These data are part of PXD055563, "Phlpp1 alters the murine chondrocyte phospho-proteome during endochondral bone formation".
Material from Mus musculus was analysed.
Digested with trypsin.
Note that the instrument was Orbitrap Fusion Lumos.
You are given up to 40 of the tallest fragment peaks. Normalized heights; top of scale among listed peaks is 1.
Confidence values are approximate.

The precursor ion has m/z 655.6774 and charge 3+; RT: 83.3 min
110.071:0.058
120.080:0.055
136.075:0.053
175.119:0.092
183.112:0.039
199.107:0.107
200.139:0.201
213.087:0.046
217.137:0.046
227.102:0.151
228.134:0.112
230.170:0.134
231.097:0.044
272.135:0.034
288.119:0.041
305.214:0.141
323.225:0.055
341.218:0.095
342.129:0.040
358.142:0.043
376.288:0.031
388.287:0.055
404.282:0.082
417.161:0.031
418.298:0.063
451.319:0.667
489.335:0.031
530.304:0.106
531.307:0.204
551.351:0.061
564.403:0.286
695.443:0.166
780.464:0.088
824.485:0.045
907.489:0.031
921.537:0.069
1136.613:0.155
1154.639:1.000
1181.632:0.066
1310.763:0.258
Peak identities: 451.319 (y1 +K[+304.2071]); 564.403 (y2 +I); 695.443 (y3 +M); 824.485 (y4 +E); 921.537 (y5 +P); 228.134 (b2 +NL); 341.218 (b3 +L); 200.139 (a2); 288.119 (int TGE); 342.129 (int DPE); 358.142 (int PEM); 417.161 (int GETE); 305.214 (intact tag)
Rank 1: NLLTGETEADPEMIK[+304.2071] (confidence 0.99)
Calculated monoisotopic mass: 1964.0097 Da; Mass error: +0.3 ppm; Backbone bonds with an ion: 7 of 14; From protein: Putative lipid scramblase CLPTM1 (Clptm1, Q8VBZ3); Location: 210-224; Species: Mus musculus; Observed mass: 1964.010 Da; Order not fixed by the main ion series: N1-L2, T4-D10